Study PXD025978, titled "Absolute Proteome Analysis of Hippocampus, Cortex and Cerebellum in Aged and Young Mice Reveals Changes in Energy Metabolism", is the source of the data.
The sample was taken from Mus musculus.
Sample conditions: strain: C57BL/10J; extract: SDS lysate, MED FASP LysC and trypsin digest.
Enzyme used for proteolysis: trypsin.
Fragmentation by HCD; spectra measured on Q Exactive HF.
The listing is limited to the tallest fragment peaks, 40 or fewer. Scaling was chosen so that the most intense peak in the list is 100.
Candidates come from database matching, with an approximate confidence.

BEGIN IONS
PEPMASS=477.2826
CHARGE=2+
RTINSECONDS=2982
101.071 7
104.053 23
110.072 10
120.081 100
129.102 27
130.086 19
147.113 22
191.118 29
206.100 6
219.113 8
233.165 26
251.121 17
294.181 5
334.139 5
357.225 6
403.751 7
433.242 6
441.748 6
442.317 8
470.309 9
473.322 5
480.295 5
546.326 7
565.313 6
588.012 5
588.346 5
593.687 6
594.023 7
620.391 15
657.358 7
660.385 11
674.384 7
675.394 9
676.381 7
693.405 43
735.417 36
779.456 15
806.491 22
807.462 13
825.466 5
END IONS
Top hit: FLGRVSFK
ID confidence: 0.99
Modified residues: none
Monoisotopic mass: 952.5494 Da
Error: +1.3 ppm
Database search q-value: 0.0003
Source protein: Sodium/potassium-transporting ATPase subunit beta-3 (Atp1b3, P97370)
Protein positions: 266-273
Organism: Mus musculus
Precursor neutral mass: 952.551 Da
Residues whose order the peaks leave open: G3-S6
Peaks accounted for:
- F immonium, 120.081
- y1-H2O, 129.102
- y1-NH3, 130.086
- y1, 147.113
- a2, 233.165
- y2, 294.181
- y7^2, 403.751
- b6, 660.385
- y6-H2O, 675.394
- y6-NH3, 676.381
- y6, 693.405
- a7, 779.456
- y7, 806.491
- b7, 807.462